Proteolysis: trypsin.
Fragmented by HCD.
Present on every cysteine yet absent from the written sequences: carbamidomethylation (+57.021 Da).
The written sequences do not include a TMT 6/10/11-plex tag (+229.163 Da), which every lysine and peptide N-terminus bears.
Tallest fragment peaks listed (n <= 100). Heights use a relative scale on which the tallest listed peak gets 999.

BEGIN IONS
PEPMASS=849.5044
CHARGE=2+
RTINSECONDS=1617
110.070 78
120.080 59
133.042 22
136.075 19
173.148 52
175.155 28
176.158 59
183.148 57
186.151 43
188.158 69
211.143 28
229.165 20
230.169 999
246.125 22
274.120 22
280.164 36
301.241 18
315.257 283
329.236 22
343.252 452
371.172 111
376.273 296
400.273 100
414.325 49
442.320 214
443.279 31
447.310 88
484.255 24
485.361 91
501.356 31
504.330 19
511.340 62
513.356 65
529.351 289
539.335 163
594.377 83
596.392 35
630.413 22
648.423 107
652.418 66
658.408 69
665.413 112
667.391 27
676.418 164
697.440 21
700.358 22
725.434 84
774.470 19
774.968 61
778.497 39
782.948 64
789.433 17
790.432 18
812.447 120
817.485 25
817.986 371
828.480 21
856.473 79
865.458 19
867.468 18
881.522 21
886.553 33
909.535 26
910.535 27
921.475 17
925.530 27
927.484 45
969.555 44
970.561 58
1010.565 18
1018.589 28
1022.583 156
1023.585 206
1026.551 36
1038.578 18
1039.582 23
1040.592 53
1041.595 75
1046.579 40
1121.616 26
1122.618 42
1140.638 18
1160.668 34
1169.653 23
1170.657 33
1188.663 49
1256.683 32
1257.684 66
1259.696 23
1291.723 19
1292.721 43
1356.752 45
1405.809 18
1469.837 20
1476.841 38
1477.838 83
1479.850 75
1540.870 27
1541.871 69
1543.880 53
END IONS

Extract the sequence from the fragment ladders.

The precursor is at m/z 849.5044, its charge is 2+, and its neutral mass is 1696.994 Da.

y ladder (C-terminus first), start = water + proton (19.018):
y1 376.273: +357.255 = K(+229.16)
y2 539.335: +163.062 = Y
y3 652.418: +113.083 = L/I
y4 812.447: +160.029 = C(+57.02)
y5 925.530: +113.083 = L/I
y6 1022.583: +97.053 = P
y7 1169.653: +147.070 = F
y8 1256.683: +87.030 = S
Gap between the last y ion and the whole peptide (MH+): 441.32 = possibly L/I + V, after taking off the terminal +229.16 (order not shown)

b ions, from the N-terminus, starting at a proton (1.007):
b1 343.252: +342.245 = L/I with the terminal +229.16
b2 442.320: +99.068 = V
b3 529.351: +87.031 = S
b4 676.418: +147.067 = F
b6 886.553: +210.135 = possibly L/I + P (order not shown)
b7 1046.579: +160.026 = C(+57.02)
Difference between MH+ less water and the last b ion: 633.41 = a gap, left open

The matched peptide reads LVSFPICIYK and has a calculated mass of 1696.999 Da. The masses do not tell L from I, so that choice is not read from the ladders.

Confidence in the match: almost certain, 99%
Peaks accounted for: y1 (376.273) | y2 (539.335) | y3 (652.418) | y4 (812.447) | y5 (925.530) | y6 (1022.583) | y7 (1169.653) | y8 (1256.683) | b1 (343.252) | b2 (442.320) | b3 (529.351) | b4 (676.418) | b6 (886.553) | b7 (1046.579) | b3-H2O (511.340) | b4-H2O (658.408) | a1 (315.257) | a2 (414.325) | a3 (501.356) | a4 (648.423) | a7 (1018.589) | int PIC (371.172) | int PICI (484.255) | immonium F (120.080) | immonium C(cam) (133.042) | immonium Y (136.075) | tag ion (230.169) | y7 isotope (1170.657)